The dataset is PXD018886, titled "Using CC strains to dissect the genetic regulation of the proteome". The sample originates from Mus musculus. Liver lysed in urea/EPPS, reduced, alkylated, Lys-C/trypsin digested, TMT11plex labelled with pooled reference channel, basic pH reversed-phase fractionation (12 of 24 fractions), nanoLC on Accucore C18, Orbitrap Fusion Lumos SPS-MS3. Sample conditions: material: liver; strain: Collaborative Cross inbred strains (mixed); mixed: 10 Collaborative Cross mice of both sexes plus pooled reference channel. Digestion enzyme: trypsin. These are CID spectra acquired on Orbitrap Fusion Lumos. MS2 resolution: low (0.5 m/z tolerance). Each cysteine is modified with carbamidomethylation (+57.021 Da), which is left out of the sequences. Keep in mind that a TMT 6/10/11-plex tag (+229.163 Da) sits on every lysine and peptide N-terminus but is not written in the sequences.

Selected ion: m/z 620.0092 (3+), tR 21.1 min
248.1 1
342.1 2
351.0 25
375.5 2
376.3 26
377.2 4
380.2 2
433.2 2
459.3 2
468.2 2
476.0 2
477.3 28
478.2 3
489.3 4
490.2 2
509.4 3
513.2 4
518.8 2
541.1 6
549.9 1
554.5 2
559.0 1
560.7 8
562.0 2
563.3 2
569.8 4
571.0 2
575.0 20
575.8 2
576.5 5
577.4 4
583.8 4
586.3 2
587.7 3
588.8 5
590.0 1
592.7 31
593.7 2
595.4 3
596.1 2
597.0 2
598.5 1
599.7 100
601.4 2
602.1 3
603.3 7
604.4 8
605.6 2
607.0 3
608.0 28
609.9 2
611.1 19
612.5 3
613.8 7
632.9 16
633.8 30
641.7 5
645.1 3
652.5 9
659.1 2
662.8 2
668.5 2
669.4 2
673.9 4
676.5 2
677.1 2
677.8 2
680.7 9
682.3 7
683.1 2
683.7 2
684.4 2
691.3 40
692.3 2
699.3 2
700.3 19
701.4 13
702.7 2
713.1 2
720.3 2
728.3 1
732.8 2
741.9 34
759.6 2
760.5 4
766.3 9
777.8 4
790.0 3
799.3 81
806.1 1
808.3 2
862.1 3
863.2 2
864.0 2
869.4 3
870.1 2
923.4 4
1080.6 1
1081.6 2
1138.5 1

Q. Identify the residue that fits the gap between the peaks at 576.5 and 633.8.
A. The observed gap, 57.3, agrees with the residue mass of glycine (G), 57.0.

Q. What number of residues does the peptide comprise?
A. Residue count: 14.

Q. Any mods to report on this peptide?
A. No modifications to list.

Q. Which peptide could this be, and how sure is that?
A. IGQTMYGTGSGVTK (high)

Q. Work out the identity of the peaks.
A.
  691.3 b12++
  741.9 b13++
  633.8 y4
  477.3 y2
  376.3 y1
  632.9 b11-H2O++
  604.4 b10-H2O++
  560.7 b9-H2O++
  576.5 y3
  923.4 b6
  377.2 y1 isotope
  478.2 y2 isotope

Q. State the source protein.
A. Interferon-induced, double-stranded RNA-activated protein kinase (Eif2ak2, Q03963), residues 132 to 145.

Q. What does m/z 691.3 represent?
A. For m/z 691.3, the assignment is b12++: the first 12 residues (IGQTMYGTGSGV), charge 2+.

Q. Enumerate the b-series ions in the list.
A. b6, b12 and b13.

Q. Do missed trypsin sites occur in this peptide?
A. No, none.